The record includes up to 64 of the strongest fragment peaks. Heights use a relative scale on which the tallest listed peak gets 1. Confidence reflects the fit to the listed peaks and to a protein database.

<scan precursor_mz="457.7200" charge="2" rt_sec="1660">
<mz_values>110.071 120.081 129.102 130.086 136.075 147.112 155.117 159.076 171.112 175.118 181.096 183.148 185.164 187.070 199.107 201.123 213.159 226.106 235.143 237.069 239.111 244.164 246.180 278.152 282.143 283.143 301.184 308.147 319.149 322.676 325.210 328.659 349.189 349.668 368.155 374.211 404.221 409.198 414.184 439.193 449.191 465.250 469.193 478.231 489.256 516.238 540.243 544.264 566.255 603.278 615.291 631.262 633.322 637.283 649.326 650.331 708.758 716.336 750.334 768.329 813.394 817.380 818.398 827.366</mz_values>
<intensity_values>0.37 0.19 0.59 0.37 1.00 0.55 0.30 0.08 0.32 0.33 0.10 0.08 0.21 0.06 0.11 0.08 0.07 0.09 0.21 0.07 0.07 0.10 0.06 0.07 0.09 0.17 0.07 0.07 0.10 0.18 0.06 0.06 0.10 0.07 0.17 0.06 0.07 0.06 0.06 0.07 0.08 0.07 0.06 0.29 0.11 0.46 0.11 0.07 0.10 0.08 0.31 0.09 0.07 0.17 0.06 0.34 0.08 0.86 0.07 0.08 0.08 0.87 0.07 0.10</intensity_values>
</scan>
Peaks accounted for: 147.112 y1 +K, 278.152 y2 +M, 349.189 y3 +A, 478.231 y4 +E, 615.291 y5 +H, 308.147 y5++, 716.336 y6 +T, 817.380 y7 +T, 409.198 y7++, 199.107 b2 +PT, 566.255 b5 +THE, 637.283 b6 +A, 319.149 b6++, 768.329 b7 +M, 129.102 y1-H2O, 130.086 y1-NH3, 349.668 y6-H2O++, 181.096 b2-H2O, 282.143 b3-H2O, 171.112 a2, 239.111 internal TH, 368.155 internal THE, 439.193 internal THEA, 110.071 imm(H)
Top hit: PTTHEAMK
Estimated probability: 99%
PTMs: none; Calculated mass: 913.4328 Da; Precursor mass error: -8.0 ppm; Matched intensity: 52%; Backbone bonds with an ion: 7 of 7; From protein: Lactosylceramide 4-alpha-galactosyltransferase (A4GALT, Q9NPC4); Residues: 343-350; Observed mass: 913.425 Da; Order taken from the database: none

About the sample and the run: The sample analysed here came from Homo sapiens. The peptide ions were fragmented by HCD.